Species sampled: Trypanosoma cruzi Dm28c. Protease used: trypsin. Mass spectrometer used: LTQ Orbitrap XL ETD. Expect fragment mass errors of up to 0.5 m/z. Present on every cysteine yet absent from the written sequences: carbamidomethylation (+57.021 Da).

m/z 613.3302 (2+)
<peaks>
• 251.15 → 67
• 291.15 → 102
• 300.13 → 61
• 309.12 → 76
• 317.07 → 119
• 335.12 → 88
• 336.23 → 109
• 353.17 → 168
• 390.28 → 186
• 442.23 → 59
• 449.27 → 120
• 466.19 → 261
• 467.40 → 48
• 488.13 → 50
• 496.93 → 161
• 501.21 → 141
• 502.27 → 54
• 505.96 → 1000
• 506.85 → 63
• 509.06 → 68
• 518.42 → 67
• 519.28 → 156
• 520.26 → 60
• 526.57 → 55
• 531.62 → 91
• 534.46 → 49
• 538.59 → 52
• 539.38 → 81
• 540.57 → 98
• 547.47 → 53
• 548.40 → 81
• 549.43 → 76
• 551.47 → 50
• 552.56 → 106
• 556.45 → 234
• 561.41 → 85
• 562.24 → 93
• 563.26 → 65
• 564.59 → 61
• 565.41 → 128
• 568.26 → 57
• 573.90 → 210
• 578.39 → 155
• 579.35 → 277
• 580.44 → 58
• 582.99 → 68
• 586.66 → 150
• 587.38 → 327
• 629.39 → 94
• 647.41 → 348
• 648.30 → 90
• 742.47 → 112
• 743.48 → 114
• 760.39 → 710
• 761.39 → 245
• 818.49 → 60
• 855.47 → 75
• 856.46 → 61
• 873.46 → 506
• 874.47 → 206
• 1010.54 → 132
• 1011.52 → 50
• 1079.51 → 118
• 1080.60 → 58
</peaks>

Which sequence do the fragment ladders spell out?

The precursor is at m/z 613.3302, its charge is 2+, and its neutral mass is 1224.646 Da.

y ladder from the C-terminus, baseline water + proton = 19.018:
y ion 390.28: +371.26 = residues left unassigned
y ion 519.28: +129.00 = E
y ion 647.41: +128.13 = K/Q
y ion 760.39: +112.98 = L/I
y ion 873.46: +113.07 = L/I
y ion 1010.54: +137.08 = H
The whole peptide (MH+) lies 215.11 above the last y ion, matching possibly K/Q + S, or N + T (order not shown)

b ladder as read from the N-terminus, with a proton (1.007) as the base:
b ion 353.17: +352.16 = residues left unassigned
b ion 466.19: +113.02 = L/I
b ion 579.35: +113.16 = L/I
b ion 1079.51: +500.16 = residues left unassigned
Step from the last b ion to MH+ less water: 128.13 = K/Q

Between the cleavages of b 1079.51 and y 390.28, by the precursor mass: 243.13 = possibly D + K/Q, or E + N, or G + W, or R + S (order not shown)

So far the sequence reads [gap 215.11]HLL(K/Q)E[gap 243.13](K/Q), with masses in place of the unread parts. L is written for L/I.

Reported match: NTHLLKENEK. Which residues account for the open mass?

- NT: calculated 215.091, observed 215.11
- NE: calculated 243.086, observed 243.13
Calculated mass 1224.646 Da; observed 1224.646 Da.

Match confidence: high, 99%
Matched peaks: 390.28 (y3), 519.28 (y4), 647.41 (y5), 760.39 (y6), 873.46 (y7), 1010.54 (y8), 505.96 (y8²⁺), 556.45 (y9²⁺), 353.17 (b3), 466.19 (b4), 579.35 (b5), 1079.51 (b9), 501.21 (y4-H2O), 855.47 (y7-H2O), 496.93 (y8-H2O²⁺), 335.12 (b3-H2O), 336.23 (b3-NH3), 449.27 (b4-NH3), 562.24 (b5-NH3), 818.49 (b7-H2O), 520.26 (y4 iso1), 580.44 (b5 iso1), 648.30 (y5 iso1), 761.39 (y6 iso1), 874.47 (y7 iso1), 1011.52 (y8 iso1), 1080.60 (b9 iso1)